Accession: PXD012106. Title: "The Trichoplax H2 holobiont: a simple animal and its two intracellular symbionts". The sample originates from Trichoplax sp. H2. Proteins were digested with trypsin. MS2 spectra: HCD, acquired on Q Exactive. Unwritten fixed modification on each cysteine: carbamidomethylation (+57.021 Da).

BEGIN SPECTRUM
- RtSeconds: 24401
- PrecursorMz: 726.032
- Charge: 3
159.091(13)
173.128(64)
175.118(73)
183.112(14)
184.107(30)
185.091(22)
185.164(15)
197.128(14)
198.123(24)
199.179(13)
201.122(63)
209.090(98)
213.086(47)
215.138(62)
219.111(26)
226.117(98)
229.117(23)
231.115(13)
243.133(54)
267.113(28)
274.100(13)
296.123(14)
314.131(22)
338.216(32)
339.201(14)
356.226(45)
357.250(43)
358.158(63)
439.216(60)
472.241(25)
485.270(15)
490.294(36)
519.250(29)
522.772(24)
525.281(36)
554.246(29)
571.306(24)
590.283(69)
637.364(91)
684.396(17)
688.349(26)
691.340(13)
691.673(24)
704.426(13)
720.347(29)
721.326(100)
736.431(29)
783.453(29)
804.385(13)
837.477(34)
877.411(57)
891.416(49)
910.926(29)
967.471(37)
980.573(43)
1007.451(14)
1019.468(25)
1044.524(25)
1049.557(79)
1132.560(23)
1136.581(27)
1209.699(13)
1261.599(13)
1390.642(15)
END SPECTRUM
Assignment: GVYSFVNAAMSPDTVFTTIR [fairly high, 90%]
Mods: none; Chemical formula: C98H150N24O30S; Calculated mass: 2175.0670 Da; Explained intensity: 19%; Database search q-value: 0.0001; From protein: Adenylate kinase (TRIADDRAFT_50996, B3SA53); Neutral mass: 2175.074 Da
Assigned peaks: [(175.118, "y1+"), (490.294, "y4+"), (525.281, "y9++"), (637.364, "y5+"), (720.347, "prec-NH3+++"), (736.431, "y6+"), (837.477, "y7+"), (1049.557, "y9+"), (1136.581, "y10+")]